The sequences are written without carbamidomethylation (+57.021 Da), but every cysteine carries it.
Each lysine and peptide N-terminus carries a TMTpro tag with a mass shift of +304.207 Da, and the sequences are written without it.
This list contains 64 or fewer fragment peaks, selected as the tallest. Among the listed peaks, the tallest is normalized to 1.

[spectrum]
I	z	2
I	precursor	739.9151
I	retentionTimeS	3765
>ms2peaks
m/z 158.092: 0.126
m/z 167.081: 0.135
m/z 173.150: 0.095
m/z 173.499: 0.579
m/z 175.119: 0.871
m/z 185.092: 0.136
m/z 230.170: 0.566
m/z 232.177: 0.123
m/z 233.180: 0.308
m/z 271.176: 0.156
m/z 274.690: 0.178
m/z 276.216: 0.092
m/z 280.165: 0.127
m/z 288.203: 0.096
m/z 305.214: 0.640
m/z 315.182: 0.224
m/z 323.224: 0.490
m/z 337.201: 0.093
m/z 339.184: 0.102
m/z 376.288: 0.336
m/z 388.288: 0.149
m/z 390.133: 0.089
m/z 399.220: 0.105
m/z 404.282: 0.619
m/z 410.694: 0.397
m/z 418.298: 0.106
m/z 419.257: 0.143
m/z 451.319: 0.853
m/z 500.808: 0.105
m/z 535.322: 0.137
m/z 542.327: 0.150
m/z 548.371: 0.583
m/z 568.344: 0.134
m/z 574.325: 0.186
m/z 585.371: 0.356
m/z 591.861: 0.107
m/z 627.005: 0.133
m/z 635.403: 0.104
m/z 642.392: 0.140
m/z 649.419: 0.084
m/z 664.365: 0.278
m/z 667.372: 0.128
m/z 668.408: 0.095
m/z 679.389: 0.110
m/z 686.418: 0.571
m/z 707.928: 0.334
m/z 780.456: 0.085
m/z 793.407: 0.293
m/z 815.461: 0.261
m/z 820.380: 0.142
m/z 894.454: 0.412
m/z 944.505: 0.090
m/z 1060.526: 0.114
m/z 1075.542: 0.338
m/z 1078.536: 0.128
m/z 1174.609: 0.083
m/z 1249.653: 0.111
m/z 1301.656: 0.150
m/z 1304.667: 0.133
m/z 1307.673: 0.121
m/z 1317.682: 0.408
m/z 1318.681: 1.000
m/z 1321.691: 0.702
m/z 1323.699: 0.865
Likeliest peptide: VMEETPSILR
Probability correct: 99%
Could also be: n/a
PTMs: only the fixed ones; Theoretical neutral mass: 1477.8135 Da; Precursor mass error: +1.4 ppm; Intensity explained: 36%; Bonds covered: 8 of 9; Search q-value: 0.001; Neutral mass: 1477.816 Da
Matched peaks: y1 +R = 175.119, y2 +L = 288.203, y5 +PSI = 585.371, y6 +T = 686.418, y7 +E = 815.461, y8 +E = 944.505, y9 +M = 1075.542, b1 +V = 404.282, b2 +M = 535.322, b3 +E = 664.365, b4 +E = 793.407, b5 +T = 894.454, b7 +PS = 1078.536, y1-NH3 = 158.092, y2-NH3 = 271.176, y5-NH3 = 568.344, y6-H2O = 668.408, b7-H2O = 1060.526, a1 = 376.288, internal MEE = 390.133, internal TPSI = 399.220, tag ion = 305.214

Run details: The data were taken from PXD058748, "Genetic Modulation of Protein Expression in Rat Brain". Derived from Rattus norvegicus. Experimental condition: material: whole brain. Enzyme: trypsin. Run on Orbitrap Fusion, fragmented with HCD.